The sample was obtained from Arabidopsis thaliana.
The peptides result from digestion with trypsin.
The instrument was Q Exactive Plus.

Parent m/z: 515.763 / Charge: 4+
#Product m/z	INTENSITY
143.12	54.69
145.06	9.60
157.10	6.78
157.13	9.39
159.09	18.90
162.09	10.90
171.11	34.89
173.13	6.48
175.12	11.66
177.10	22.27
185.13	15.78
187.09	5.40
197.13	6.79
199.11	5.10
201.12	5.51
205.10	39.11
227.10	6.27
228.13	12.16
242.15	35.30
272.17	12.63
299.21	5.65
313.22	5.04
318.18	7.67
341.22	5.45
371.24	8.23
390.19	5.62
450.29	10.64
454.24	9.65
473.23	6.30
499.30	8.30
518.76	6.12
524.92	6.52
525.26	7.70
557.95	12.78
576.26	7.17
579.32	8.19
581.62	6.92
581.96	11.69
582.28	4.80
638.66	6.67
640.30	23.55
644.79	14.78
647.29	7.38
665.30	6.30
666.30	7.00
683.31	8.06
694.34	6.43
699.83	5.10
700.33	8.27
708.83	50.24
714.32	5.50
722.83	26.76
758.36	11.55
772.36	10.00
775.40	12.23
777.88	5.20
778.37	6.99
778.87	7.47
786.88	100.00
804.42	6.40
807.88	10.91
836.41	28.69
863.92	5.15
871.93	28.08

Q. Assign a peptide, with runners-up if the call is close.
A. FGLAVGVHNEEGRDEFRK, probability 99%

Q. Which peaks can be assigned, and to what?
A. 450.29 -> y(3); 579.32 -> y(4); 454.24 -> y(7) 2+; 518.76 -> y(8) 2+; 640.30 -> y(10) 2+; 708.83 -> y(11) 2+; 758.36 -> y(12) 2+; 786.88 -> y(13) 2+; 524.92 -> y(13) 3+; 836.41 -> y(14) 2+; 557.95 -> y(14) 3+; 871.93 -> y(15) 2+; 581.62 -> y(15) 3+; 205.10 -> b(2); 318.18 -> b(3); 699.83 -> y(11)-H2O 2+; 700.33 -> y(11)-NH3 2+; 777.88 -> y(13)-H2O 2+; 778.37 -> y(13)-NH3 2+; 187.09 -> b(2)-H2O; 177.10 -> a(2); 143.12 -> GL-CO internal; 157.10 -> VG internal; 157.13 -> LA-CO internal; 171.11 -> GL internal; 185.13 -> LA internal; 228.13 -> AVG internal; 242.15 -> GLA internal; 341.22 -> GLAV internal; 525.26 -> y(13) 3+ M+1; 581.96 -> y(15) 3+ M+1; 778.87 -> y(13)-NH3 2+ M+1

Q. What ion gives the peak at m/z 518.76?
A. Assignment for m/z 518.76: y(8) 2+, i.e. the last 8 residues (EGRDEFRK), charge 2+.

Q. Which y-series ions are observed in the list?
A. y3, y4, y7, y8, y10, y11, y12, y13, y14 and y15.

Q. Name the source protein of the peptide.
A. Nitrilase 1 (NIT1, P32961), residues 77 to 94 (not unique: other genes encoding it, 2).